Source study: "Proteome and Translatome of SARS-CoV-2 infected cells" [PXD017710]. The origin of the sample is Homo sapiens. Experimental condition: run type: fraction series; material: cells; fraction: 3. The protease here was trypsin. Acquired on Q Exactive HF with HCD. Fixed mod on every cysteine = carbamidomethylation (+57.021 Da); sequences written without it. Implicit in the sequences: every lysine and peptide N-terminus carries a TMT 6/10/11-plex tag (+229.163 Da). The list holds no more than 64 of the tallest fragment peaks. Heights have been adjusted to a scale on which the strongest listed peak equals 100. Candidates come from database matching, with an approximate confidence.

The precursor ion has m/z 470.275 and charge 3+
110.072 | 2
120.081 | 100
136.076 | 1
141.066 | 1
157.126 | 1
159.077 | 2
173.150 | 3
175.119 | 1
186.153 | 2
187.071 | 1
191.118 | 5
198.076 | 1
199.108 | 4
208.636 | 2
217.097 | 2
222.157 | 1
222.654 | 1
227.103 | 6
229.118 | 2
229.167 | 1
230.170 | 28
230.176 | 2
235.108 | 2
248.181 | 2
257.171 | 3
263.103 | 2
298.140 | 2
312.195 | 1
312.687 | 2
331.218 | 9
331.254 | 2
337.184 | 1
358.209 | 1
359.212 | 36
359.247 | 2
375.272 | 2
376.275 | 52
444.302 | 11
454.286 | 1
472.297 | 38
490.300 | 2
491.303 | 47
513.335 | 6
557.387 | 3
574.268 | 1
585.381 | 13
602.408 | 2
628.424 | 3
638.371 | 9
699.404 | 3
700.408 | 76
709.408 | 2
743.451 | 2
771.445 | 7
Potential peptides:
1. EILDAFDK (99%)
Modified residues: only the fixed ones | Molecular formula: C59[13C]8H107N11[15N]2O19 | Theoretical neutral mass: 1407.8015 Da | Intensity explained: 86% | Bonds covered: 7 of 7 | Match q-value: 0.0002
Explained peaks:
120.081	imm. F
700.408	b4
376.275	y1
491.303	y2
472.297	b2
359.212	b1
230.170	intact tag
585.381	b3
444.302	a2
638.371	y3
331.218	a1
771.445	b5
557.387	a3
743.451	a5
229.118	internal LD
159.077	internal DA-CO
235.108	internal FD-CO
359.247	y1-NH3
709.408	y4
263.103	internal FD
454.286	b2-H2O
187.071	internal DA